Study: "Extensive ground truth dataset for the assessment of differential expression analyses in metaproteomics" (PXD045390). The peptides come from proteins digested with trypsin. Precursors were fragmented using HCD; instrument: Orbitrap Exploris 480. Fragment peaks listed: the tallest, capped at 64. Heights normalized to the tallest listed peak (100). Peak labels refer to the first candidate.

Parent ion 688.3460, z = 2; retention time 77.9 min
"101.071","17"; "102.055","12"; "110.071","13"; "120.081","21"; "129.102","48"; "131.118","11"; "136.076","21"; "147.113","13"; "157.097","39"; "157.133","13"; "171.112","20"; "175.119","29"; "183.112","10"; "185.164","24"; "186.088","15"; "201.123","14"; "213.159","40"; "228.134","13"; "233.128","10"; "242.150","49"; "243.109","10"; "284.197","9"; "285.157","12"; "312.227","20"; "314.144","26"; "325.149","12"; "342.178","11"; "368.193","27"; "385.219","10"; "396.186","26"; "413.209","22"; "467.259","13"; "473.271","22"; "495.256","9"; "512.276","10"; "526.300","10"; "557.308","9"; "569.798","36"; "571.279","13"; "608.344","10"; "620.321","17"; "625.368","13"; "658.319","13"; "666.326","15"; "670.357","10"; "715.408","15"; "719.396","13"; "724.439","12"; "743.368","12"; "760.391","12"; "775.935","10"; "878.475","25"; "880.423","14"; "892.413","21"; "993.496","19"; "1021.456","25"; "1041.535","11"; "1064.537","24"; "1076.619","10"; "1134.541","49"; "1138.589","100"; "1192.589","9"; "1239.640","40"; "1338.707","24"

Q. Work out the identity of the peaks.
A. imm Q = 101.071 | imm E = 102.055 | imm F = 120.081 | y1+ = 175.119 | b2+ = 242.150 | y5+ = 571.279 | y6+ = 658.319 | y8+ = 892.413 | y9+ = 1021.456 | y10+ = 1134.541

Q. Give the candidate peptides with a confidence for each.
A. IQIESFSPSPDR, very high
Probably co-isolated: VGANAVLVVTPYYNKPTQK/3 at m/z 688.05, with y1+ = 147.113 | b2+ = 157.097 | b3+ = 228.134 | b4+ = 342.178 | y4+ = 473.271 | b7+ = 625.368 | y6+ = 715.408 | b8+ = 724.439 | y7+ = 878.475 | y8+ = 1041.535 | y9+ = 1138.589 | y10+ = 1239.640 | y11+ = 1338.707